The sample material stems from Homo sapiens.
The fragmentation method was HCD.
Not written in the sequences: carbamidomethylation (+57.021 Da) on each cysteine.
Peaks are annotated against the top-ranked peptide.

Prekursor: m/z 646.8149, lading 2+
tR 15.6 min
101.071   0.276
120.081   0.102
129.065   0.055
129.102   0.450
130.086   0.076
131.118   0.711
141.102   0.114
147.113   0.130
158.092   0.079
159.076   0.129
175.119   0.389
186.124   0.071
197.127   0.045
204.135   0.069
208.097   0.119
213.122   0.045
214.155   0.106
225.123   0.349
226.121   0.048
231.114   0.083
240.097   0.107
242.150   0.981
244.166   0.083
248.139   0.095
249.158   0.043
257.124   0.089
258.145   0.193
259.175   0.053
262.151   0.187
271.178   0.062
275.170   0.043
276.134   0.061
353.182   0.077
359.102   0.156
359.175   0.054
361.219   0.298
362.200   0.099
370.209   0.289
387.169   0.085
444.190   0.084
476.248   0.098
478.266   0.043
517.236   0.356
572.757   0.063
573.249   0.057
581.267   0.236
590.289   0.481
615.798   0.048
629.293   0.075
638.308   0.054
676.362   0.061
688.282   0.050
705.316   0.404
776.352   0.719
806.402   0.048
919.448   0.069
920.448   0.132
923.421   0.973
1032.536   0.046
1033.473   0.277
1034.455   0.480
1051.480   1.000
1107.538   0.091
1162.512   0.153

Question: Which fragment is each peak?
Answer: 101.071: Imm-Q, 120.081: Imm-F, 158.092: y1-NH3, 175.119: y1, 214.155: a2, 225.123: b2-NH3, 242.150: b2, 248.139: internal-QF-CO, 257.124: internal-QQ, 262.151: y2, 276.134: internal-QF, 353.182: b3-NH3, 361.219: y3, 370.209: b3, 476.248: y4, 517.236: y9-H2O²⁺, 581.267: y10-H2O²⁺, 590.289: y5, 638.308: p-NH3²⁺, 705.316: y6, 776.352: y7, 923.421: y8, 1033.473: y9-H2O, 1034.455: y9-NH3, 1051.480: y9, 1162.512: y10-NH3

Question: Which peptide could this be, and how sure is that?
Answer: LQQFADNDVSR
Reliability: almost certain

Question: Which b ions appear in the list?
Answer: b2 and b3.